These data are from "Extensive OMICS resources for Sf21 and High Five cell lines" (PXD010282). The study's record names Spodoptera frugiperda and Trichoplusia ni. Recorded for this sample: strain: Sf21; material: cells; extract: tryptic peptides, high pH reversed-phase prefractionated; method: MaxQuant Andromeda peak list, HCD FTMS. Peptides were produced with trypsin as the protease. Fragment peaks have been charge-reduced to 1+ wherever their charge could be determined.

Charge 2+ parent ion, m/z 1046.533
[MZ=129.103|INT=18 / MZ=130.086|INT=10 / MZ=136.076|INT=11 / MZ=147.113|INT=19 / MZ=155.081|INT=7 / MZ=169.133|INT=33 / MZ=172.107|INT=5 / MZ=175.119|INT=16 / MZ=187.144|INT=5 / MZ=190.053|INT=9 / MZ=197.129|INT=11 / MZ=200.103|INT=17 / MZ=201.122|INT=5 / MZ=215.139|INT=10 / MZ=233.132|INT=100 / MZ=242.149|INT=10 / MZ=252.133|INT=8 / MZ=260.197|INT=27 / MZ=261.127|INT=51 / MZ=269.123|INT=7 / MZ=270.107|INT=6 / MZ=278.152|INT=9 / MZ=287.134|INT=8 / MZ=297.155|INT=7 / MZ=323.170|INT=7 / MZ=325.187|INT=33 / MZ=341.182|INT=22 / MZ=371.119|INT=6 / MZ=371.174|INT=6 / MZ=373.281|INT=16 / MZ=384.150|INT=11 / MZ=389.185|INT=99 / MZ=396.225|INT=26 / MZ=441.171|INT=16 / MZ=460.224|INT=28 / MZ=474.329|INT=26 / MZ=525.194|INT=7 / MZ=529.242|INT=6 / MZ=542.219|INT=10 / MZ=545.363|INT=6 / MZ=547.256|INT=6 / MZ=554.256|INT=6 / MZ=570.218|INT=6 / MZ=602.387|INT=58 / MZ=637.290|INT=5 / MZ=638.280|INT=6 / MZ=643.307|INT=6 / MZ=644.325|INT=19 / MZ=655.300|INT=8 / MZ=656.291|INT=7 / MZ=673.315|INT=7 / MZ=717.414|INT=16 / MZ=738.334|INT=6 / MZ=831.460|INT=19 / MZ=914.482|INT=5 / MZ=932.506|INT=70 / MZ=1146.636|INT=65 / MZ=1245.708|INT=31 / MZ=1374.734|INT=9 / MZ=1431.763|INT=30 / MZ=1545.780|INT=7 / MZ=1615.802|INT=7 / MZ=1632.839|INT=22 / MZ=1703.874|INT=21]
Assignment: M[Oxidation]IQASNGEVTITNDGATILK (99%)
Modifications: oxidation on M1
Elemental formula: C87H150N24O33S
Explained intensity: 77%
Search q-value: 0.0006
Observed mass: 2091.051 Da
Peak labels:
* 233.13 = a2
* 389.19 = b3
* 932.51 = y9
* 1146.64 = y11
* 602.39 = y6
* 261.13 = b2
* 325.19 = b3-CH4SO
* 1245.71 = y12
* 1431.76 = y14
* 460.22 = b4
* 260.20 = y2
* 396.23 = b4-CH4SO
* 474.33 = y4
* 1632.84 = y16
* 1703.87 = y17
* 831.46 = y8
* 147.11 = y1
* 129.10 = y1-H2O
* 200.10 = int QA
* 717.41 = y7
* 373.28 = y3
* 197.13 = b2-CH4SO
* 130.09 = y1-NH3
* 215.14 = int TI
* 242.15 = int IQ
* 1374.73 = y13
* 287.13 = int QAS
* 269.12 = int QAS-H2O
* 1615.80 = y16-NH3
* 529.24 = b5-H2O
* 545.36 = y5
* 547.26 = b5
* 371.17 = b3-H2O
* 201.12 = int VT
* 172.11 = int QA-CO
* 187.14 = int TI-CO